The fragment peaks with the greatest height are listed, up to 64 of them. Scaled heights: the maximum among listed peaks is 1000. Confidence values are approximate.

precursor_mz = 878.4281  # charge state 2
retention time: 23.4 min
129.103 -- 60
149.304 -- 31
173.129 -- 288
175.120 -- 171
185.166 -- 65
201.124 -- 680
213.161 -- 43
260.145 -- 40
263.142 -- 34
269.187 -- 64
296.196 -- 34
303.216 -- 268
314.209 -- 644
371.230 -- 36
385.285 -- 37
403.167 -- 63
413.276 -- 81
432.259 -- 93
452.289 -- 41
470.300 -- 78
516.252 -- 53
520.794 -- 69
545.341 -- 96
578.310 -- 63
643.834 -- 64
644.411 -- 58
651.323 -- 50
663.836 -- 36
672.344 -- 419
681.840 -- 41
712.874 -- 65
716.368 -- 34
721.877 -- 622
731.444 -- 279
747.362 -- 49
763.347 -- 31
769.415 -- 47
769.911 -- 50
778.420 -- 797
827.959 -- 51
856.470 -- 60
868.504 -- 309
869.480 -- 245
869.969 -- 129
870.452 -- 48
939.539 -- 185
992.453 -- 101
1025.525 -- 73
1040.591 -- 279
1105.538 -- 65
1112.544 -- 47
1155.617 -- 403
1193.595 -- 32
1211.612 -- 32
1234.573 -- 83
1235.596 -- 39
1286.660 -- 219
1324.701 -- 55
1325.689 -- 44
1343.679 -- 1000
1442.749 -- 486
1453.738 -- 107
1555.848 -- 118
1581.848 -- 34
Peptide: YVMKELGTAGDMEGVR, probability 0.90
Modifications: none
Calculated monoisotopic mass: 1754.8331 Da
Error: +4.8 ppm
Explained intensity: 6%
Protein: Translation initiation factor 2 subunit beta (eif2b, Q6M0H3)
Location: 64-79
Taxon: Methanococcus maripaludis
Residues whose order the peaks leave open: Y1-V2, G7-A9, G10-V15
Fragment annotation: 175.120 (y1), 763.347 (y7), 992.453 (y10), 1105.538 (y11), 1234.573 (y12), 681.840 (y13²⁺), 747.362 (y14²⁺), 263.142 (b2), 651.323 (b5)
Probable co-eluting peptide: TVIVGMDTAHSVLEKR/2 at m/z 878.48, with 201.124 (b2), 303.216 (y2), 314.209 (b3), 413.276 (b4), 432.259 (y3), 470.300 (b5), 545.341 (y4), 644.411 (y5), 716.368 (b7), 731.444 (y6), 868.504 (y7), 939.539 (y8), 1040.591 (y9), 1112.544 (b11), 1155.617 (y10), 1211.612 (b12), 1286.660 (y11), 1324.701 (b13), 1343.679 (y12), 1442.749 (y13), 1453.738 (b14), 1581.848 (b15)

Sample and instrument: The study covers Nitratidesulfovibrio vulgaris str. Hildenborough and Methanococcus maripaludis S2. The proteins were cleaved with trypsin. Run on Orbitrap Exploris 480, fragmented with HCD.